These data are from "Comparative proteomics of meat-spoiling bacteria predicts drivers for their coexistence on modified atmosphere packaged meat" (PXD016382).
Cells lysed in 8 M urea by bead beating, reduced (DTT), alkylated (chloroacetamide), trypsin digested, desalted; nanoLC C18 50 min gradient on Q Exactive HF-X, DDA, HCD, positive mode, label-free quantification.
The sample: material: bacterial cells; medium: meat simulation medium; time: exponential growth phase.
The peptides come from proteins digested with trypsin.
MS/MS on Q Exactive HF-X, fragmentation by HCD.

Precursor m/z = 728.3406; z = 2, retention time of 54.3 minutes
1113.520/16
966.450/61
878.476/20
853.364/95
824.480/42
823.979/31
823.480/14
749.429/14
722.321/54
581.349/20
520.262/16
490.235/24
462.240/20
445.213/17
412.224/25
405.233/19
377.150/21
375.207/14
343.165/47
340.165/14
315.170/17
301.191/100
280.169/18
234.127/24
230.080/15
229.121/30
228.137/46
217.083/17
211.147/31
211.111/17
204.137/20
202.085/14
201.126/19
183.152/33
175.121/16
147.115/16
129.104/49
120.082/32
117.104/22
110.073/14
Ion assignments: 175.121 -> y1+, 405.233 -> y3+, 520.262 -> y4+, 722.321 -> y6+, 853.364 -> y7+, 966.450 -> y8+, 1113.520 -> y9+, 229.121 -> b2+, 343.165 -> b3+, 490.235 -> b4+, 211.111 -> b2-H2O+, 201.126 -> a2+, 315.170 -> a3+, 462.240 -> a4+, 202.085 -> internal DN-CO, 230.080 -> internal DN, 375.207 -> internal NFL, 377.150 -> internal DNF, 120.082 -> imm. F
Best candidate: IDNFLMSDDVMR (0.99)
PTMs: none | Calculated monoisotopic mass: 1454.6534 Da | Precursor mass error: +9.1 ppm | Share of listed intensity explained: 48% | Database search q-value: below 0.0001